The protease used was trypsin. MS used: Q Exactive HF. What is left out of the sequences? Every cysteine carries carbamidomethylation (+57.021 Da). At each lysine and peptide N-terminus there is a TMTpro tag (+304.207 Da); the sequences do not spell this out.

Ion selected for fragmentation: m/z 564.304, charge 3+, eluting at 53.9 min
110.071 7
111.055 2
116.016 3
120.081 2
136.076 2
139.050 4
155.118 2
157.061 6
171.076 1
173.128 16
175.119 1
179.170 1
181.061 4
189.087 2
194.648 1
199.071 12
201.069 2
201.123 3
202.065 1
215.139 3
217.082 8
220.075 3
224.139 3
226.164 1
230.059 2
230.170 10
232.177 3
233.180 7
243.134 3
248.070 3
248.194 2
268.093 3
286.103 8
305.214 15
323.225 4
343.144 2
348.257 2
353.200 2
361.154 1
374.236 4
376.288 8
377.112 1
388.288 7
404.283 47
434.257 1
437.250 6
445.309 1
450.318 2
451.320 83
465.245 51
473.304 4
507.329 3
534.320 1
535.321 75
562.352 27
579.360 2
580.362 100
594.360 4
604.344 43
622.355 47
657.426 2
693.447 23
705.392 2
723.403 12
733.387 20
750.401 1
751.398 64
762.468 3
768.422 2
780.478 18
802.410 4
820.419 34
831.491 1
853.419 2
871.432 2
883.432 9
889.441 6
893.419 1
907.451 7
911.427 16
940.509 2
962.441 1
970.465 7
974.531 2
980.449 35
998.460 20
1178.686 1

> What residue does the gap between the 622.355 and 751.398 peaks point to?
The gap is 129.043, which matches glutamate (E), residue mass 129.043.

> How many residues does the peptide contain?
Length: 9 residues.

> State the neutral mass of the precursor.
The calculation (m/z − 1.00728) × 3 returns 1689.890 Da.

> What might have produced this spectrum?
VMSECSLEK
Confidence: almost certain

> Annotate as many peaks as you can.
173.128 int. SL-CO; 189.087 int. SE-CO; 199.071 int. SE-H2O; 201.123 int. SL; 215.139 int. LE-CO; 217.082 int. SE; 220.075 int. CS-CO; 226.164 y1²⁺; 230.059 int. CS-H2O; 243.134 int. LE; 248.070 int. CS; 305.214 whole tag; 343.144 int. CSL-H2O; 361.154 int. CSL; 376.288 a1; 377.112 int. SEC; 404.283 b1; 451.320 y1; 507.329 a2; 535.321 b2; 562.352 y2-H2O; 580.362 y2; 594.360 a3; 604.344 b3-H2O; 622.355 b3; 693.447 y3; 723.403 a4; 733.387 b4-H2O; 751.398 b4; 762.468 y4-H2O; 780.478 y4; 883.432 a5; 893.419 b5-H2O; 911.427 b5; 940.509 y5; 970.465 a6; 980.449 b6-H2O; 998.460 b6

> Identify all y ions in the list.
y1, y2, y3, y4 and y5.

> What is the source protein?
Voltage-dependent N-type calcium channel subunit alpha-1B (Cacna1b, Q02294), residues 1428 to 1436; the same sequence is also encoded elsewhere (other genes: 1).